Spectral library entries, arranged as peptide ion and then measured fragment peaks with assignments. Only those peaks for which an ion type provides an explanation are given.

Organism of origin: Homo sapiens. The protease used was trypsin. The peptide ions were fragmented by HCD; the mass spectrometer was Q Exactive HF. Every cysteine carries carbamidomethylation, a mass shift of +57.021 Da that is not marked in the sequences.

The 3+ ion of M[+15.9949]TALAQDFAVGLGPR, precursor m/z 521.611
	120.082:100 [imm(F)]
	499.303:57 [y5]
	669.408:32 [y7]
	598.372:32 [y6]
	175.120:30 [y1]
	747.338:21 [b7]
	329.193:16 [y3]
	433.217:12 [b4]
	312.168:10 [y3-NH3]
Confidence in the match: secure, 99%

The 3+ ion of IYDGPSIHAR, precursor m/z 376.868
	86.097:100 [imm(L/I)]
	136.076:63 [imm(Y)]
	383.217:24 [y3]
	583.335:22 [y5]
	340.697:20 [y6++]
	369.209:18 [y7++]
	249.161:17 [a2]
	737.408:16 [y7]
	496.303:12 [y4]
	175.120:12 [y1]
	246.158:10 [y2]
	680.388:8 [y6]
	127.087:8 [internal GP-CO]
	852.445:7 [y8]
	251.105:7 [internal YD-CO]
	279.098:6 [internal YD]
	110.072:6 [imm(H)]
	426.725:4 [y8++]
	155.082:4 [internal GP]
	224.106:3 [internal GPS-H2O]
	417.720:3 [y8-H2O++]
	242.116:3 [internal GPS]
	366.193:3 [y3-NH3]
	157.099:3 [internal PS-CO]
	292.172:2 [y5++]
	185.093:2 [internal PS]
	277.157:2 [b2]
Confidence in the match: secure, 99%